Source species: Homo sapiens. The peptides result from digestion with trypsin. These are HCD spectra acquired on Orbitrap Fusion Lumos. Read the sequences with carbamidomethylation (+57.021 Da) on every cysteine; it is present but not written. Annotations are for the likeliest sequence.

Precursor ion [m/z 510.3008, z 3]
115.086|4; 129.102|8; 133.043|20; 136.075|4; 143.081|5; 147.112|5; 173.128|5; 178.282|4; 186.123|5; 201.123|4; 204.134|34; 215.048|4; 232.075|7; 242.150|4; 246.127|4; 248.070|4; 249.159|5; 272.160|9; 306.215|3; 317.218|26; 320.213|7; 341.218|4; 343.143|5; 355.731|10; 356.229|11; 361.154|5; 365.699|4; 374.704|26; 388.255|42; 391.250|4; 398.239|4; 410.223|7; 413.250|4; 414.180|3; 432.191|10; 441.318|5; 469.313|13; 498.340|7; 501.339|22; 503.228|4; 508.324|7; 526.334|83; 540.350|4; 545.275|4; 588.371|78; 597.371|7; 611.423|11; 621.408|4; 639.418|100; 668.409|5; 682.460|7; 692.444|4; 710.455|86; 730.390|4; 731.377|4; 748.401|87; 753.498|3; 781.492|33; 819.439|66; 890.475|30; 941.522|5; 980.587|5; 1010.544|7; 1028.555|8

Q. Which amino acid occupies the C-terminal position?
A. Lysine [K].

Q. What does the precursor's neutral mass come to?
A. Subtract 1.00728 from the m/z and multiply the result by 3: 1527.881 Da.

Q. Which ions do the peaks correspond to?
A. 147.112 = y1 | 204.134 = y2 | 317.218 = y3 | 388.255 = y4 | 501.339 = y5 | 588.371 = y6 | 748.401 = y7 | 374.704 = y7^2 | 819.439 = y8 | 410.223 = y8^2 | 890.475 = y9 | 186.123 = b2 | 356.229 = b4 | 469.313 = b5 | 526.334 = b6 | 639.418 = b7 | 320.213 = b7^2 | 710.455 = b8 | 355.731 = b8^2 | 781.492 = b9 | 391.250 = b9^2 | 941.522 = b10 | 1028.555 = b11 | 129.102 = y1-H2O | 730.390 = y7-H2O | 731.377 = y7-NH3 | 365.699 = y7-H2O^2 | 508.324 = b6-H2O | 621.408 = b7-H2O | 692.444 = b8-H2O | 1010.544 = b11-H2O | 441.318 = a5 | 498.340 = a6 | 611.423 = a7 | 682.460 = a8 | 753.498 = a9 | 115.086 = int AA-CO | 143.081 = int AA | 173.128 = int SI-CO | 201.123 = int SI | 232.075 = int AC | 242.150 = int GLA | 248.070 = int CS | 272.160 = int SIA | 341.218 = int GGLI | 343.143 = int CSI-H2O | 361.154 = int CSI | 432.191 = int ACSI | 133.043 = imm(C(cam))

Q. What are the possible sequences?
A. KGGLIGLAACSIALGK
P(correct): 0.99